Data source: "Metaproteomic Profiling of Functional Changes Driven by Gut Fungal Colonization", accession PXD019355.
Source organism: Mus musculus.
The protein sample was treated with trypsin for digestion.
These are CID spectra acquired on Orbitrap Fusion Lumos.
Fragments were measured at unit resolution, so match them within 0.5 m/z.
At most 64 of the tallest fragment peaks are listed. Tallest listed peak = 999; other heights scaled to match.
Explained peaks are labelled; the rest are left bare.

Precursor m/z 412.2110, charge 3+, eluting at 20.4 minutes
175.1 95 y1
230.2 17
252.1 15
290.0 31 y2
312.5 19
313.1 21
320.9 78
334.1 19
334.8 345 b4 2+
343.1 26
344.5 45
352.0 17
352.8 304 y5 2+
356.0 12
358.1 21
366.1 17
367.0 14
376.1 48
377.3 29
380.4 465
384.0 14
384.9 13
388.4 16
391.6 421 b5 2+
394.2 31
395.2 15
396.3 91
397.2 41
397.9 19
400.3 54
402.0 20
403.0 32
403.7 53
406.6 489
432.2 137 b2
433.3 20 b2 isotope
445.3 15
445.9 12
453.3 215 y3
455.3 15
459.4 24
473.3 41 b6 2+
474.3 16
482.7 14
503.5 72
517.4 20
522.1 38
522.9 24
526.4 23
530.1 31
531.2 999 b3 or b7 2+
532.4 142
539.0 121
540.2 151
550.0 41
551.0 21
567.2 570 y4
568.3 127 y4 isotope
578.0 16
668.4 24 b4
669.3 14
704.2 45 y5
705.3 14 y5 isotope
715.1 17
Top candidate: (tmt)-MAVHNYDR
Conf.: 0.99
PTMs: a TMT 6/10/11-plex tag on the N-terminus; Theoretical neutral mass: 1233.6127 Da; Matched intensity: 57%; Bonds covered: 6 of 7; Taxon: Mus musculus